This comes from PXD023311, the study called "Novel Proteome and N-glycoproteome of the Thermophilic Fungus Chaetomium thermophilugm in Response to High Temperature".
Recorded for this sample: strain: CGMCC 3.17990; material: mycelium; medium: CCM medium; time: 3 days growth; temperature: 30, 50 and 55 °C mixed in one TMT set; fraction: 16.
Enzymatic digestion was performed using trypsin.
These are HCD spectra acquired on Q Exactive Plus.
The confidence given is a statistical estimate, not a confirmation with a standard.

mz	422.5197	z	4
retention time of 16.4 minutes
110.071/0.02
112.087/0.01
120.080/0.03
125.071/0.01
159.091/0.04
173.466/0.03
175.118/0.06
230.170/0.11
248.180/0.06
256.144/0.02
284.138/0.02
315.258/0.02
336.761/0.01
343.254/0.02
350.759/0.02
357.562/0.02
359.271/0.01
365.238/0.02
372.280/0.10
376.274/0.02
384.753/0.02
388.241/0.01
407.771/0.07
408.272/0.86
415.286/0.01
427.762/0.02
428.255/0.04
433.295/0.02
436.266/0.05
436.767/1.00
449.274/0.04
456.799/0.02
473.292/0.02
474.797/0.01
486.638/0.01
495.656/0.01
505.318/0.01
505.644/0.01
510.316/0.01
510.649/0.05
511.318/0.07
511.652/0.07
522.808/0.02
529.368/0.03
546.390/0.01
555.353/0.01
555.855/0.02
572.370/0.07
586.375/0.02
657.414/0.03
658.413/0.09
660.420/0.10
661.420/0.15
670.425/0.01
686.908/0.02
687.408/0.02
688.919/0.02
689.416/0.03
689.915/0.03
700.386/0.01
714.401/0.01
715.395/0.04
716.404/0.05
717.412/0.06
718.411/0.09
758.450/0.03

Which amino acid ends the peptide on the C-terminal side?
R (arginine).

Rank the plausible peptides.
{"[+229.1629]-IK[+229.1629]DPWGK[+229.1629]R": "98%"}

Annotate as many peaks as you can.
| m/z | ion |
|---|---|
| 112.087 | Imm-R-NH3 |
| 159.091 | Imm-W |
| 175.118 | y1 |
| 230.170 | whole tag |
| 256.144 | internal-PW-CO |
| 284.138 | internal-PW |
| 315.258 | a1 |
| 343.254 | b1 |
| 350.759 | b2++ |
| 388.241 | y4++ |
| 408.272 | b3++ |
| 415.286 | internal-GK[+229.1629] |
| 428.255 | y5-NH3++ |
| 436.767 | y5++ |
| 456.799 | b4++ |
| 473.292 | internal-K[+229.1629]D |
| 572.370 | y3-NH3 |
| 758.450 | y4-NH3 |

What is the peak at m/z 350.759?
m/z 350.759 corresponds to b2++, i.e. the first 2 residues (IK), charge 2+.

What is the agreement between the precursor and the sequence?
The deviation from the calculated m/z of 422.5210 is -3.1 ppm.

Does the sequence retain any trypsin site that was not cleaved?
2 found, after K2 and K7.

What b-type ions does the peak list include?
b1, b2, b3 and b4.